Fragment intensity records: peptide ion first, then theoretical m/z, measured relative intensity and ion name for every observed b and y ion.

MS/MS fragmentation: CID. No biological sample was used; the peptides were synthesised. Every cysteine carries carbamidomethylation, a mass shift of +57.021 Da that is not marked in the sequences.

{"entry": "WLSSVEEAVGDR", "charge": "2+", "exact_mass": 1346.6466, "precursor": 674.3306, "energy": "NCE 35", "peakList": {"290.1459": [2, "y2"], "300.1707": [18, "b2"], "347.1674": [21, "y3"], "387.2027": [7, "b3"], "388.1827": [1, "y7²⁺"], "437.7169": [1, "y8²⁺"], "446.2358": [12, "y4"], "474.2347": [1, "b4"], "481.2329": [1, "y9²⁺"], "517.2729": [10, "y5"], "524.7489": [2, "y10²⁺"], "573.3031": [9, "b5"], "581.2910": [1, "y11²⁺"], "646.3155": [15, "y6"], "702.3457": [3, "b6"], "775.3581": [45, "y7"], "831.3883": [3, "b7"], "874.4265": [12, "y8"], "902.4254": [4, "b8"], "961.4585": [16, "y9"], "1001.4938": [9, "b9"], "1048.4906": [100, "y10"], "1058.5153": [2, "b10"], "1161.5746": [3, "y11"], "1173.5422": [3, "b11"]}}

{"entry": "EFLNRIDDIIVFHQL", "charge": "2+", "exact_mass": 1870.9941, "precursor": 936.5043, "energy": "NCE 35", "peakList": {"260.1605": [1, "y2"], "277.1183": [1, "b2"], "390.2024": [1, "b3"], "397.2194": [14, "y3"], "435.2658": [1, "y7²⁺"], "502.2458": [1, "b8²⁺"], "504.2453": [1, "b4"], "544.2878": [16, "y4"], "550.2928": [1, "y9²⁺"], "558.7878": [4, "b9²⁺"], "606.8348": [2, "y10²⁺"], "615.3299": [6, "b10²⁺"], "643.3562": [16, "y5"], "660.3464": [2, "b5"], "664.8641": [3, "b11²⁺"], "684.8853": [1, "y11²⁺"], "738.3983": [7, "b12²⁺"], "741.9068": [1, "y12²⁺"], "756.4403": [11, "y6"], "773.4304": [3, "b6"], "798.4489": [9, "y13²⁺"], "806.9277": [25, "b13²⁺"], "869.5244": [27, "y7"], "870.9570": [100, "b14²⁺"], "871.9830": [15, "y14²⁺"], "888.4574": [22, "b7"], "984.5513": [12, "y8"], "1003.4843": [54, "b8"], "1099.5782": [5, "y9"], "1116.5684": [19, "b9"], "1212.6624": [4, "y10"], "1229.6525": [37, "b10"], "1328.7208": [60, "b11"], "1368.7634": [1, "y11"], "1475.7893": [56, "b12"], "1482.8064": [1, "y12"], "1595.8904": [1, "y13"], "1612.8481": [9, "b13"]}}

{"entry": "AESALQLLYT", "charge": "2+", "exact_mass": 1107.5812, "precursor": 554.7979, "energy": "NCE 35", "peakList": {"201.0870": [7, "b2"], "283.1288": [44, "y2"], "288.1190": [2, "b3"], "359.1561": [4, "b4"], "396.2129": [13, "y3"], "472.2402": [38, "b5"], "509.2970": [98, "y4"], "600.2988": [100, "b6"], "637.3555": [44, "y5"], "713.3828": [31, "b7"], "750.4396": [6, "y6"], "821.4767": [2, "y7"], "826.4669": [68, "b8"], "908.5088": [3, "y8"], "989.5302": [44, "b9"]}}

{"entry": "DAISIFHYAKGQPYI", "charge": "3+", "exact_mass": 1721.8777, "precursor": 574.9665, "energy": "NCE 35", "peakList": {"187.0713": [5, "b2"], "295.1652": [1, "y2"], "300.1554": [8, "b3"], "353.2001": [1, "y6²⁺"], "387.1874": [2, "b4"], "392.2180": [6, "y3"], "470.2504": [2, "y8²⁺"], "474.2347": [1, "b8²⁺"], "500.2715": [3, "b5"], "509.7533": [4, "b9²⁺"], "520.2766": [1, "y4"], "538.7798": [3, "y9²⁺"], "602.3115": [1, "b11²⁺"], "612.3140": [13, "y10²⁺"], "647.3399": [5, "b6"], "666.3408": [19, "b12²⁺"], "668.8561": [8, "y11²⁺"], "705.3930": [2, "y6"], "712.3721": [57, "y12²⁺"], "714.8671": [9, "b13²⁺"], "768.9141": [82, "y13²⁺"], "776.4301": [1, "y7"], "784.3988": [1, "b7"], "796.3988": [100, "b14²⁺"], "804.4327": [1, "y14²⁺"], "939.4935": [1, "y8"], "947.4622": [1, "b8"], "1018.4993": [3, "b9"], "1076.5524": [1, "y9"], "1146.5942": [1, "b10"]}}

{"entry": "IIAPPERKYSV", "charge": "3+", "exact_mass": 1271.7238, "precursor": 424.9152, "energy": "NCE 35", "peakList": {"205.1183": [1, "y2"], "227.1754": [15, "b2"], "298.2125": [1, "b3"], "326.6925": [1, "y5²⁺"], "368.1816": [1, "y3"], "389.2345": [1, "b7²⁺"], "395.2653": [1, "b4"], "439.7402": [1, "y7²⁺"], "488.2665": [7, "y8²⁺"], "492.3181": [1, "b5"], "523.7851": [100, "y9²⁺"], "534.8137": [1, "b9²⁺"], "578.3297": [10, "b10²⁺"], "580.3271": [16, "y10²⁺"], "621.3607": [1, "b6"], "652.3777": [1, "y5"], "777.4617": [1, "b7"], "878.4730": [1, "y7"], "975.5258": [1, "y8"]}}

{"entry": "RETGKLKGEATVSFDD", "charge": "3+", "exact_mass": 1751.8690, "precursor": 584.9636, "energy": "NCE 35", "peakList": {"194.1030": [1, "b3²⁺"], "249.0717": [17, "y2"], "286.1510": [1, "b2"], "343.2032": [1, "b6²⁺"], "387.1987": [3, "b3"], "396.1401": [8, "y3"], "407.2507": [3, "b7²⁺"], "435.7614": [1, "b8²⁺"], "444.2201": [4, "b4"], "483.1722": [8, "y4"], "500.2827": [9, "b9²⁺"], "534.7458": [16, "y10²⁺"], "535.8013": [8, "b10²⁺"], "572.3151": [15, "b5"], "591.2878": [1, "y11²⁺"], "635.8593": [52, "b12²⁺"], "655.3353": [1, "y12²⁺"], "679.3754": [64, "b13²⁺"], "683.2883": [2, "y6"], "685.3992": [7, "b6"], "734.3699": [2, "y14²⁺"], "752.9095": [100, "b14²⁺"], "754.3254": [19, "y7"], "810.4230": [40, "b15²⁺"], "813.4941": [17, "b7"], "870.5156": [1, "b8"], "883.3680": [1, "y8"], "940.3894": [2, "y9"], "999.5582": [1, "b9"], "1068.4844": [1, "y10"], "1070.5953": [1, "b10"], "1171.6429": [1, "b11"], "1181.5685": [1, "y11"]}}